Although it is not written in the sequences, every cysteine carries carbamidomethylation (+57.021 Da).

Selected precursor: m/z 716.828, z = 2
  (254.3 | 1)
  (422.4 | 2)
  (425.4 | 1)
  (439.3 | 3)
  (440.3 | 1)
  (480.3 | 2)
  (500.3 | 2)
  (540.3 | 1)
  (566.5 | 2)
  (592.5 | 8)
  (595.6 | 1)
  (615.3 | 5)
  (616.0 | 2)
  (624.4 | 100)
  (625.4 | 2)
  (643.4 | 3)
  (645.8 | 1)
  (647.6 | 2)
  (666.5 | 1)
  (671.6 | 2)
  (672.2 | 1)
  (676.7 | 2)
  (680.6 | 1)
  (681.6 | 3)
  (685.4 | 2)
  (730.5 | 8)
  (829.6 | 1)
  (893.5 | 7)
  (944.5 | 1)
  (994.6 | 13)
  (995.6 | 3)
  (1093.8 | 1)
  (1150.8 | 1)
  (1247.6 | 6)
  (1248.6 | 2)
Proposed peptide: GQPGVTYSYSM(ox)AR
Assignment confidence: near certain, 99%
Elemental formula: C61H93N17O21S
Theoretical neutral mass: 1431.6453 Da
Intensity explained: 80%
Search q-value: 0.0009
From protein: Viking, isoform A (vkg, Q9VMV5)
Residues: 1413-1425
Residues whose order the peaks leave open: G1-Q2, P3-V5, S10-R13
Ions assigned:
* 624.4 = y11^2+
* 994.6 = y8
* 730.5 = y6
* 893.5 = y7
* 1247.6 = y11
* 615.3 = y11-18^2+
* 995.6 = y8 M+1
* 643.4 = y5
* 439.3 = b5
* 1248.6 = y11 M+1
* 480.3 = y4
* 422.4 = b5-17

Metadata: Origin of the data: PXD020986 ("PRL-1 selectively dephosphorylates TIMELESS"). Origin (species): Drosophila melanogaster. S2 cells transfected with kinases, tagged TIM/PER and PRL-1 or PRL-1 dsRNA; copper induction, MG132 and cycloheximide; immunoprecipitation, SDS-PAGE band excision, in-gel digestion; LTQ Orbitrap Elite phosphosite identification (Proteome Discoverer msf results). Digested with trypsin. Spectra were recorded on LTQ Orbitrap Elite using CID fragmentation. Low-resolution MS/MS; allow 0.5 m/z on fragment masses.